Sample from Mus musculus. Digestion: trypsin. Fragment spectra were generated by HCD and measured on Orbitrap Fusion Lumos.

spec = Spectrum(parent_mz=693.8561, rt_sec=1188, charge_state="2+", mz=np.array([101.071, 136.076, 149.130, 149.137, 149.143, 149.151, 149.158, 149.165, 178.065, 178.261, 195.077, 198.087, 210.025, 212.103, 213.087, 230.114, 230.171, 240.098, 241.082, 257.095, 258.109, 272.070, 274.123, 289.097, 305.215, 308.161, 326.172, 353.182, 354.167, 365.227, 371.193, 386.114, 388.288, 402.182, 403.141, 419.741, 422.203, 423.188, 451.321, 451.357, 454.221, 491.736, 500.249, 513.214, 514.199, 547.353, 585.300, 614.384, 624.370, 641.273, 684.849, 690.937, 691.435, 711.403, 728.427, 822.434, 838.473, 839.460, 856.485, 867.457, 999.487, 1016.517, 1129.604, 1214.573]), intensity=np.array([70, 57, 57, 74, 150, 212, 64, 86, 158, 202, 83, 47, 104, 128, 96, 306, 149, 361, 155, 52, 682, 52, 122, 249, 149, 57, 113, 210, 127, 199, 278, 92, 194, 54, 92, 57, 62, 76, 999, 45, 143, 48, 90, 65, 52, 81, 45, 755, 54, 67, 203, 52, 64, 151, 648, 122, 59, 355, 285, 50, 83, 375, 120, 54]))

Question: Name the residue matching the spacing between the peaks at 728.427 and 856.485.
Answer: They sit 128.058 apart, and that matches glutamine (Q) (residue mass 128.059).

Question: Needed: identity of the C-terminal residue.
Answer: Lysine (K).

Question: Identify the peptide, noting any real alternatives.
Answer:
  QEIC[Carbamidomethyl]QNYK[TMTpro] (prob. 0.99)

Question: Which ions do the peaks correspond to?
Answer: 451.321 is y_1+; 614.384 is y_2+; 728.427 is y_3+; 856.485 is y_4+; 1016.517 is y_5+; 1129.604 is y_6+; 258.109 is b_2+; 371.193 is b_3+; 711.403 is y_3-NH3+; 838.473 is y_4-H2O+; 839.460 is y_4-NH3+; 999.487 is y_5-NH3+; 500.249 is y_5-NH3++; 240.098 is b_2-H2O+; 241.082 is b_2-NH3+; 353.182 is b_3-H2O+; 354.167 is b_3-NH3+; 513.214 is b_4-H2O+; 514.199 is b_4-NH3+; 641.273 is b_5-H2O+; 101.071 is a_1+; 230.114 is a_2+; 684.849 is p-H2O++; 274.123 is internal IC[Carbamidomethyl]; 289.097 is internal C[Carbamidomethyl]Q; 402.182 is internal IC[Carbamidomethyl]Q; 403.141 is internal C[Carbamidomethyl]QN; 136.076 is Y immonium; 305.215 is cleaved tag

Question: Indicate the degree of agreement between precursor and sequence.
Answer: Referenced to the computed m/z of 693.8540, the error is +3.1 ppm.

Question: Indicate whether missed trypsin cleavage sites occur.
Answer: No.

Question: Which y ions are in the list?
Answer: y1, y2, y3, y4, y5 and y6.